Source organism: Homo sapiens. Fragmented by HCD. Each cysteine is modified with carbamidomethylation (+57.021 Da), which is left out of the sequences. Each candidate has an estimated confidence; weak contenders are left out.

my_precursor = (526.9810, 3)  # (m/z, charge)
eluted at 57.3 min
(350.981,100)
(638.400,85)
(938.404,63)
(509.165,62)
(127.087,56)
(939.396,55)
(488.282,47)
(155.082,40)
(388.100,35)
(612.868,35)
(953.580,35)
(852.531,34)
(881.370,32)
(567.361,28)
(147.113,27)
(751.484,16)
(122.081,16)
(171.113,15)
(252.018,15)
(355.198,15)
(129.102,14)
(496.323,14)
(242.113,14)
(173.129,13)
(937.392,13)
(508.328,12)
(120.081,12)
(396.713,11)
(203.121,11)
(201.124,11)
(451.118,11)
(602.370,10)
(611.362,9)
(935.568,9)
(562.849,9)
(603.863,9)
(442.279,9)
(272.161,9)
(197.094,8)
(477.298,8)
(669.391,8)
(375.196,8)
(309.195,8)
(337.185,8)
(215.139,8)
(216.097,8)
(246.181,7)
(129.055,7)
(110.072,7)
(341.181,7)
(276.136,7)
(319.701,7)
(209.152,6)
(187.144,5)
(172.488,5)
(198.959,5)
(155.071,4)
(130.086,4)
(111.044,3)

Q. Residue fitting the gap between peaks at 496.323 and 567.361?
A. The step is 71.038; alanine (A) has residue mass 71.037 and matches it.

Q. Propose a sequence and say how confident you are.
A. GPSLTGLTTIAAHLVK, 0.99

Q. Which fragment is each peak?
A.
y1 147.113
y2 246.181
y4 496.323
y5 567.361
y6 638.400
y6 2+ 319.701
y7 751.484
y8 852.531
y9 953.580
y9 2+ 477.298
y12 2+ 612.868
b2 155.082
b3 242.113
b4 355.198
y1-H2O 129.102
y1-NH3 130.086
y9-H2O 935.568
y12-H2O 2+ 603.863
b4-H2O 337.185
a2 127.087
int LTG 272.161
immonium H 110.072

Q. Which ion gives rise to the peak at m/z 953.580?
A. Ion y9 is the peak at m/z 953.580: the last 9 residues (TTIAAHLVK), charge 1+.

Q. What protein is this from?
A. Eukaryotic translation elongation factor 1 epsilon-1 (EEF1E1, O43324), residues 38 to 53.

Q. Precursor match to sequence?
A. Calculated m/z: 526.9786; error: +4.5 ppm.

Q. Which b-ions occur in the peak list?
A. b2, b3 and b4.